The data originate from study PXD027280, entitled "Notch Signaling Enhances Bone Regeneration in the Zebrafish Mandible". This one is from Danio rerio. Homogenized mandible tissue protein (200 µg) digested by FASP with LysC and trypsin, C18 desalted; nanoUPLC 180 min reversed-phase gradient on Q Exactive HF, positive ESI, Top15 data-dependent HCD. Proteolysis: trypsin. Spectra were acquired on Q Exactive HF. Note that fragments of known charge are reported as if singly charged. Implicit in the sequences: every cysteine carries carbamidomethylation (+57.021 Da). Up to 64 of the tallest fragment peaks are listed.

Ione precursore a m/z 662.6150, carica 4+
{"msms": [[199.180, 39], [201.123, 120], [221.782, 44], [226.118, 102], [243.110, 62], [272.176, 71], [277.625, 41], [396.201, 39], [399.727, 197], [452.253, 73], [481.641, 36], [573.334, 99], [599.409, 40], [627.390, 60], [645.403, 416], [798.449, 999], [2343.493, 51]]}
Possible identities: {"QGGLLVNFHPSILSCLLPQLTSPR": "about even"}
Peak assignments:
* 201.123 = internal SI
* 226.118 = internal PQ
* 243.110 = b3
* 272.176 = y2
* 399.727 = y7^2
* 452.253 = b5-17
* 573.334 = y5
* 798.449 = y7